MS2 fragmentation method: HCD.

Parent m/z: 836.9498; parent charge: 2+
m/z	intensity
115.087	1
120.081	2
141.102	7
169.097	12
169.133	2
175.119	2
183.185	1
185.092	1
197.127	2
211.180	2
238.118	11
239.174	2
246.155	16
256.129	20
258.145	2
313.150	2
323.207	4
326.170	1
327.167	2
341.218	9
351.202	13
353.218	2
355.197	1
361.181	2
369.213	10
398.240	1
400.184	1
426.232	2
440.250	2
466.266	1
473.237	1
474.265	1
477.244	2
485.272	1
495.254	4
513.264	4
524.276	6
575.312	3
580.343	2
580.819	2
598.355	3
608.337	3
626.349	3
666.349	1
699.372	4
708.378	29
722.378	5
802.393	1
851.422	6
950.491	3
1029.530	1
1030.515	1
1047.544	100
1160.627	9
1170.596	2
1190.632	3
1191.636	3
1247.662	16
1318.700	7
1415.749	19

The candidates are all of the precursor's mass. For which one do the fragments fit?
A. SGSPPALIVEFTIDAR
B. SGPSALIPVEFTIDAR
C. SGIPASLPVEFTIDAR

C
Matched ions (b and y): 8 for A, 15 for B and 21 for C.

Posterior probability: 99%
Peak annotations:
- 175.119: y1+
- 246.155: y2+
- 361.181: y3+
- 474.265: y4+
- 575.312: y5+
- 722.378: y6+
- 851.422: y7+
- 950.491: y8+
- 1047.544: y9+
- 524.276: y9++
- 1160.627: y10+
- 580.819: y10++
- 1247.662: y11+
- 1318.700: y12+
- 1415.749: y13+
- 708.378: y13++
- 258.145: b3+
- 355.197: b4+
- 426.232: b5+
- 513.264: b6+
- 626.349: b7+
- 1029.530: y9-H2O+
- 1030.515: y9-NH3+
- 699.372: y13-H2O++
- 495.254: b6-H2O+
- 608.337: b7-H2O+
- 398.240: a5+
- 485.272: a6+
- 598.355: a7+
- 141.102: internal PA-CO
- 169.097: internal PA
- 169.133: internal PV-CO
- 197.127: internal PV
- 238.118: internal PAS-H2O
- 256.129: internal PAS
- 326.170: internal PVE
- 369.213: internal IPAS
- 466.266: internal PASLP
- 473.237: internal PVEF
- 120.081: imm F